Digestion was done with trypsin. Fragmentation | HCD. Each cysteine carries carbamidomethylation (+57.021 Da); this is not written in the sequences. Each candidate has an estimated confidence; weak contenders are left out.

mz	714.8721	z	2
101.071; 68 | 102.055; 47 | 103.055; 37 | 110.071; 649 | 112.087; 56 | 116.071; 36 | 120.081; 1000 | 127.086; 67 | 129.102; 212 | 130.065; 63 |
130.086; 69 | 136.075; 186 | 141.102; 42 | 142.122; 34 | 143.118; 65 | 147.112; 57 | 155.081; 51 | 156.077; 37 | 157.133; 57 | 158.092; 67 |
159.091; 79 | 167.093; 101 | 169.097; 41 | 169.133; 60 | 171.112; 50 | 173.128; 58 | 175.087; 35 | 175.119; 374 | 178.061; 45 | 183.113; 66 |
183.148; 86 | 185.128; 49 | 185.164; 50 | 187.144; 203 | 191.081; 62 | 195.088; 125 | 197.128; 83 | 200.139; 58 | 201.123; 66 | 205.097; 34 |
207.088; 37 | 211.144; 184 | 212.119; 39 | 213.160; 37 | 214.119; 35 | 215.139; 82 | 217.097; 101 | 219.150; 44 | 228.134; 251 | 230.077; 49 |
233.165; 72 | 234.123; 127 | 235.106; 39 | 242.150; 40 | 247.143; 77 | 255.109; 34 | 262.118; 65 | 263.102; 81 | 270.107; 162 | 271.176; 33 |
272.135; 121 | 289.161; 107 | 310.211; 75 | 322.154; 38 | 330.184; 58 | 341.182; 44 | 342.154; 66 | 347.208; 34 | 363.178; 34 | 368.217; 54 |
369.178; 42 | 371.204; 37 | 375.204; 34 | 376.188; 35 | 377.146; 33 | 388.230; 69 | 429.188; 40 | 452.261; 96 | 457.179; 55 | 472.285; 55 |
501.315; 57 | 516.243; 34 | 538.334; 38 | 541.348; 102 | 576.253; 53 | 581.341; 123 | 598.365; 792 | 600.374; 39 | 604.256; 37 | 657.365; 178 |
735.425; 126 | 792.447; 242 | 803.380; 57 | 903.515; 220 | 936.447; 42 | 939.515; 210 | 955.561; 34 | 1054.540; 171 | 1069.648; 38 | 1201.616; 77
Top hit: GGLFDFGHPLVNR
Assignment confidence: firm, 99%
PTMs: none
Calculated mass: 1427.7310 Da
Error: -0.9 ppm
Bonds covered: 10 of 12
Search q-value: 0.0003
Peak annotations:
ion	m/z
imm. F	120.081
y5	598.365
imm. H	110.071
y1	175.119
b3	228.134
y7	792.447
y8	939.515
int(PL)	211.144
y9	1054.540
y6	735.425
int(GH)	195.088
y5-NH3	581.341
y2-NH3	272.135
y2	289.161
int(GH-CO)	167.093
int(PL-CO)	183.148
int(FD)	263.102
y10	1201.616
int(PLV)	310.211
y3	388.230
y1-NH3	158.092
int(FGH)	342.154
int(GL-CO)	143.118
a3	200.139
y4	501.315
imm. R-NH3	112.087
int(DFGH)	457.179
y6 2+	368.217
int(LV-CO)	185.164
int(GL)	171.112
int(FD-CO)	235.106
int(LV)	213.160
y3-NH3	371.204
int(LFD)	376.188
int(VN)	214.119
b4	375.204
a4	347.208
int(FG)	205.097